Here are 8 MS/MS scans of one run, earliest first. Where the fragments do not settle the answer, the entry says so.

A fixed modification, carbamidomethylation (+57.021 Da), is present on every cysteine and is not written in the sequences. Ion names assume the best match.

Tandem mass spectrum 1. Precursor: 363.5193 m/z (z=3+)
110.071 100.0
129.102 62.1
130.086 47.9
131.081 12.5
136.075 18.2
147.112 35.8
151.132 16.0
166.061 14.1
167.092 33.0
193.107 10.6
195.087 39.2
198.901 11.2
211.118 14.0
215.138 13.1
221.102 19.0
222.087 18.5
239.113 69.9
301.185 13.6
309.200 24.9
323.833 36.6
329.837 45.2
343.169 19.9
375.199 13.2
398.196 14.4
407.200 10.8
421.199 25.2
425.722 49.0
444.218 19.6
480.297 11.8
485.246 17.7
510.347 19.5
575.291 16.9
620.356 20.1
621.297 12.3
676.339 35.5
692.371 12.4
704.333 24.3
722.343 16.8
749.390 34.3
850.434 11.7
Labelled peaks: 110.071 = H immonium | 239.113 = b2 | 129.102 = y1-H2O | 425.722 = y7++ | 130.086 = y1-NH3 | 329.837 = y8+++ | 147.112 = y1 | 749.390 = y6 | 343.169 = internal GER | 444.218 = internal TGER | 221.102 = b2-H2O | 136.075 = Y immonium | 485.246 = y8-H2O++ | 211.118 = a2 | 375.199 = y6++ | 692.371 = y5 | 850.434 = y7
Match: THTGERPYK (0.99)

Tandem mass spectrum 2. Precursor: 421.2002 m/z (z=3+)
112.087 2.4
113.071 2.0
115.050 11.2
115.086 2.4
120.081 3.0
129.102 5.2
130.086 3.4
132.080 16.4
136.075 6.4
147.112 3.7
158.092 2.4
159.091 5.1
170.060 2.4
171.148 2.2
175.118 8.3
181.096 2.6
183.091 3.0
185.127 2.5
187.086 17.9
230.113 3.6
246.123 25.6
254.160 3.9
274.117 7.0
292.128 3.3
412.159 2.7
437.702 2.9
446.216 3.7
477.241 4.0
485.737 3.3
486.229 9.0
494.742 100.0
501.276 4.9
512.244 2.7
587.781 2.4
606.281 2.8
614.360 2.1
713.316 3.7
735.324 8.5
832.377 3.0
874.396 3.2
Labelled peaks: 494.742 = y8++ | 246.123 = a2 | 486.229 = y8-NH3++ | 735.324 = y6 | 175.118 = y1 | 274.117 = b2 | 159.091 = W immonium | 477.241 = y4 | 254.160 = internal PR | 446.216 = y7++ | 713.316 = internal PREESN | 485.737 = y8-H2O++ | 874.396 = y7-NH3 | 437.702 = y7-NH3++ | 606.281 = y5 | 512.244 = internal PREE | 112.087 = R-NH3 immonium | 158.092 = y1-NH3 | 587.781 = y9++
Match: SWPREESNTR (0.99)

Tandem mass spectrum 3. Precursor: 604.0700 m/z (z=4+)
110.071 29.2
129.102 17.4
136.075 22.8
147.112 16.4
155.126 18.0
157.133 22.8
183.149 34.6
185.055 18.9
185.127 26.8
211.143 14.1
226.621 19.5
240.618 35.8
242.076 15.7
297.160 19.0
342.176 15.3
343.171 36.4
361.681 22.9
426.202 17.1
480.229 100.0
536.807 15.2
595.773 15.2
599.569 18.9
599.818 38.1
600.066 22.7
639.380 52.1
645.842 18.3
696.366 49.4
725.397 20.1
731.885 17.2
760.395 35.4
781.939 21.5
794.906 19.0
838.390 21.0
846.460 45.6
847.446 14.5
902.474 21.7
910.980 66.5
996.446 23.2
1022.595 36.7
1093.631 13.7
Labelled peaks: 480.229 = b4 | 910.980 = y15++ | 846.460 = y14++ | 599.818 = precursor-NH3++++ | 343.171 = b3 | 240.618 = b4++ | 110.071 = H immonium | 361.681 = b6++ | 600.066 = precursor-NH3++++ iso1 | 902.474 = y15-NH3++ | 781.939 = y13++ | 725.397 = y12++ | 297.160 = b5++ | 599.569 = precursor-H2O++++ | 129.102 = y1-H2O | 426.202 = b7++ | 147.112 = y1
Match: RADHLEELLEQHRRPTPSTK (0.90)

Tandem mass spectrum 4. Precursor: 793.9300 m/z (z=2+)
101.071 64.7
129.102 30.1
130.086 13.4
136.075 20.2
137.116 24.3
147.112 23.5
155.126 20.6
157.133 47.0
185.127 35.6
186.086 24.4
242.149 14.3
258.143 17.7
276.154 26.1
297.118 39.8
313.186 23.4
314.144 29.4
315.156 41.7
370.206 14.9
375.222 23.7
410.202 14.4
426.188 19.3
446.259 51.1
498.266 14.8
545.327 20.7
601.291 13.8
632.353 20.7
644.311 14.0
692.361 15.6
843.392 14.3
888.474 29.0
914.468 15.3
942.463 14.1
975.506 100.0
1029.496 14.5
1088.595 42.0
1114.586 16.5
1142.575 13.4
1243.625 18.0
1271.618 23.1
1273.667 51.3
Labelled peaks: 975.506 = y9 | 101.071 = Q immonium | 1273.667 = y12 | 446.259 = y4 | 157.133 = a2 | 1088.595 = y10 | 185.127 = b2 | 129.102 = y1-H2O | 314.144 = internal QGQ | 888.474 = y8 | 276.154 = y2 | 186.086 = internal QG | 375.222 = y3 | 147.112 = y1 | 313.186 = b3 | 545.327 = y5 | 258.143 = y2-H2O | 692.361 = y13-H2O++ | 370.206 = b4 | 498.266 = b5 | 242.149 = internal LQ | 130.086 = y1-NH3
Match: ALQGQISSQQVAVEK picked at isotope +1 (0.90)

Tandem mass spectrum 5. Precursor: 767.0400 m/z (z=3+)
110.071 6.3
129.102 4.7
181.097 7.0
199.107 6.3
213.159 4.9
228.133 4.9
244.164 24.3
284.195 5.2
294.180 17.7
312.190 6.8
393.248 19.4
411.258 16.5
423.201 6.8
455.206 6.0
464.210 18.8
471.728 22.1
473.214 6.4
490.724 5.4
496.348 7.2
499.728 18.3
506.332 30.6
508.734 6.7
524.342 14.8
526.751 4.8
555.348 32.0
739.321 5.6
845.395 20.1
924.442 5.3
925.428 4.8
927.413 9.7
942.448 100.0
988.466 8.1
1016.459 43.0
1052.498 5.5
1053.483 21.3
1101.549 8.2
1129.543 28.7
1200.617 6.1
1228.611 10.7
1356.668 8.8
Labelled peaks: 942.448 = y9 | 1016.459 = b10 | 1129.543 = b11 | 471.728 = y9++ | 1053.483 = y10-NH3 | 845.395 = y8 | 464.210 = b9-H2O++ | 499.728 = b10-H2O++ | 1228.611 = b12 | 927.413 = b9-H2O | 1356.668 = b13 | 1101.549 = a11 | 988.466 = a10 | 423.201 = y8++ | 508.734 = b10++ | 473.214 = b9++ | 1200.617 = a12 | 1052.498 = y10-H2O | 924.442 = y9-H2O | 284.195 = internal ALV | 213.159 = internal LV | 228.133 = internal VQ | 526.751 = y10-H2O++ | 925.428 = y9-NH3 | 129.102 = y1-H2O
Match: ERTESPSASALVQPPANTEEGK picked at isotope +1 (0.90)

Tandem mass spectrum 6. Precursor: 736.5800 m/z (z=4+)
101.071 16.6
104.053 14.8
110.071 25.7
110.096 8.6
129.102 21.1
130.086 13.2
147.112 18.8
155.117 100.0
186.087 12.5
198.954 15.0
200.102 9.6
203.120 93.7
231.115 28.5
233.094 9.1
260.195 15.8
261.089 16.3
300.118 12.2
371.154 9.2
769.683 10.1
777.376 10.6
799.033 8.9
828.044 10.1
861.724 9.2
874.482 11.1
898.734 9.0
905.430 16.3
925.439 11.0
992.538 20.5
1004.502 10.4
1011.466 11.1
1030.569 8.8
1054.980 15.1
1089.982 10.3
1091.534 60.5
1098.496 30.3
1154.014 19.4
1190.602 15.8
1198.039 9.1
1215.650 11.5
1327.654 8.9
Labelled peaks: 203.120 = a2 | 1091.534 = y9 | 1098.496 = y19++ | 231.115 = b2 | 110.071 = H immonium | 129.102 = y1-H2O | 1154.014 = y20-H2O++ | 147.112 = y1 | 101.071 = Q immonium | 905.430 = y7 | 261.089 = internal ME | 260.195 = y2 | 1190.602 = y10 | 1054.980 = y18++ | 104.053 = M immonium | 130.086 = y1-NH3 | 1011.466 = y17++ | 925.439 = y15++ | 777.376 = y6 | 1004.502 = y8 | 1089.982 = y19-NH3++ | 233.094 = internal ME-CO | 1327.654 = y11
Match: VMETSAQ(deam)SSGDHQEQHVSVQEMQELK (0.50); alternatively VMETSAQSSGDHQEQHVSVQEMQELK picked at isotope +1 (0.45)
Deamidation and a 13C precursor both add about 1 Da.

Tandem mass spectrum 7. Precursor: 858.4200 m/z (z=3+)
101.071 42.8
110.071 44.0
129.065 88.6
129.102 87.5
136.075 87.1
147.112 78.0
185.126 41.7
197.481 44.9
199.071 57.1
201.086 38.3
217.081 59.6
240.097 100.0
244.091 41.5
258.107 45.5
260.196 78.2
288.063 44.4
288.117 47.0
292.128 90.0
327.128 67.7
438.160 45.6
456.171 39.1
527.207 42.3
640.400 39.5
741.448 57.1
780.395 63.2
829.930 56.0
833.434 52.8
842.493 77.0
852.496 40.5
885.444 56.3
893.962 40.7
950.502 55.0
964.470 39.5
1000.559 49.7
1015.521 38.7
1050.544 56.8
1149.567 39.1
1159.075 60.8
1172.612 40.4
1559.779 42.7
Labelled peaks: 240.097 = b2-H2O | 129.102 = y1-H2O | 260.196 = y2 | 147.112 = y1 | 327.128 = b3-H2O | 780.395 = y13++ | 217.081 = internal SE | 199.071 = internal SE-H2O | 1050.544 = y18++ | 885.444 = y15-NH3++ | 829.930 = y14++ | 950.502 = y16++ | 288.117 = internal SEA | 258.107 = b2 | 110.071 = H immonium | 101.071 = Q immonium | 1559.779 = y13 | 527.207 = b5-H2O | 244.091 = internal EN | 893.962 = y15++ | 852.496 = y7 | 456.171 = b4-H2O | 1149.567 = y20-H2O++ | 201.086 = internal EA
Match: EQSEAELQVAQQENHHLNLDLK (0.90)

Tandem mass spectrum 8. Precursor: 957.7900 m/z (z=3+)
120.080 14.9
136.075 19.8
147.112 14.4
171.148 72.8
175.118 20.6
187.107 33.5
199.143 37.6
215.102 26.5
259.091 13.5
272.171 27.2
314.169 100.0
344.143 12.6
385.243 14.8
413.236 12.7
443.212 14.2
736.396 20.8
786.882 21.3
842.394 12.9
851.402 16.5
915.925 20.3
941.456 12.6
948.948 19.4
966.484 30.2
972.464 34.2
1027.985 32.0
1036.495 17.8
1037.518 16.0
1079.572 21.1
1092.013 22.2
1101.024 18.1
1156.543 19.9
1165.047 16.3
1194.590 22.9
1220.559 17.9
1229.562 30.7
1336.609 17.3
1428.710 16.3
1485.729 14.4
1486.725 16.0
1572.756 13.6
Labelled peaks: 314.169 = b3 | 171.148 = a2 | 199.143 = b2 | 972.464 = y17++ | 187.107 = internal VD-CO | 1027.985 = y18-NH3++ | 1229.562 = y21++ | 966.484 = y8 | 272.171 = y2 | 215.102 = internal VD | 1194.590 = y10 | 1092.013 = y19-NH3++ | 786.882 = y14++ | 1079.572 = y9 | 736.396 = y6 | 175.118 = y1 | 915.925 = y16++ | 136.075 = Y immonium | 1220.559 = y21-H2O++ | 1036.495 = y18++ | 1336.609 = y23++ | 851.402 = y15++ | 1165.047 = y20++ | 1428.710 = y12 | 1486.725 = y13 iso1 | 385.243 = a4 | 1485.729 = y13 | 443.212 = internal VDVE | 1572.756 = y14 | 259.091 = internal EE | 842.394 = y15-H2O++ | 413.236 = b4 | 344.143 = internal DVE
Match: VVDVEEQQLEESGPHDLTETSYLPR picked at isotope +1 (0.90)

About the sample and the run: Taxon: Homo sapiens. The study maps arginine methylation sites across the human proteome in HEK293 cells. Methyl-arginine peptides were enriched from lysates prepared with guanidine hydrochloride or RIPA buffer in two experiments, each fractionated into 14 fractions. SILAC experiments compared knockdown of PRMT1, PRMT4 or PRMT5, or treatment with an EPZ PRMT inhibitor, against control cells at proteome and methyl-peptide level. Sample details: strain: HEK293; material: cells; extract: total proteome; method: SILAC labelling; fraction: 10. Proteolytic enzyme: trypsin. Peptides were fragmented with HCD.